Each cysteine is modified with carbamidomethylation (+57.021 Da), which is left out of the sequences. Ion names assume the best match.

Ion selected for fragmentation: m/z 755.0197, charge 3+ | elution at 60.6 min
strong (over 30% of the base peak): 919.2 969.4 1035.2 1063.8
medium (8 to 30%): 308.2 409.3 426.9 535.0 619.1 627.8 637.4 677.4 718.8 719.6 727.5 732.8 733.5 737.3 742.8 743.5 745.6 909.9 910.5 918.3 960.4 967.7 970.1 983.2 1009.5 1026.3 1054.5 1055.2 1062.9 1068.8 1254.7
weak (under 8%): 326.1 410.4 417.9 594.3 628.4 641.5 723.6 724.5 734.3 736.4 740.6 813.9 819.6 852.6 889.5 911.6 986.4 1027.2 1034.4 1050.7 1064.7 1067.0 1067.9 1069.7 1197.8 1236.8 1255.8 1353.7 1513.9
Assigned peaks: y5 (594.3) | y6 (723.6) | y7 (852.6) | y7^2 (426.9) | y8 (967.7) | y9 (1068.8) | y9^2 (535.0) | y10 (1197.8) | y11 (1254.7) | y11^2 (627.8) | y12 (1353.7) | y12^2 (677.4) | y13 (1513.9) | y14^2 (813.9) | y16^2 (919.2) | y17^2 (969.4) | y18^2 (1035.2) | y19^2 (1063.8) | b3 (326.1) | b6 (637.4) | b8 (910.5) | b9 (1009.5) | b17^2 (983.2) | b19^2 (1055.2) | y9-H2O (1050.7) | b3-H2O (308.2) | b4-H2O (409.3) | y18-H2O^2 or b18^2 (1026.3) | b8 M+1 (911.6) | y9 M+1 (1069.7) | y11 M+1 (1255.8)
Sequence: HGMTPIICVGETDEER[Label:13C(6)15N(4)]ESGK[Label:13C(6)15N(2)] (confident, 99%)
Mods: a heavy SILAC label on R16 and a heavy SILAC label on K20
Monoisotopic mass: 2262.0375 Da
Explained intensity: 62%
Cleavages seen: 16 of 19
Organism: Staphylococcus aureus
Measured neutral mass: 2262.037 Da

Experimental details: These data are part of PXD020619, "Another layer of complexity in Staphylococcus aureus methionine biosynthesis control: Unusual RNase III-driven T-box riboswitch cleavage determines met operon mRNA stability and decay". The sample comes from Staphylococcus aureus subsp. aureus str. Newman. Protease for the digest: trypsin. The spectra were recorded with CID fragmentation. Fragment m/z values are accurate only to about 0.5.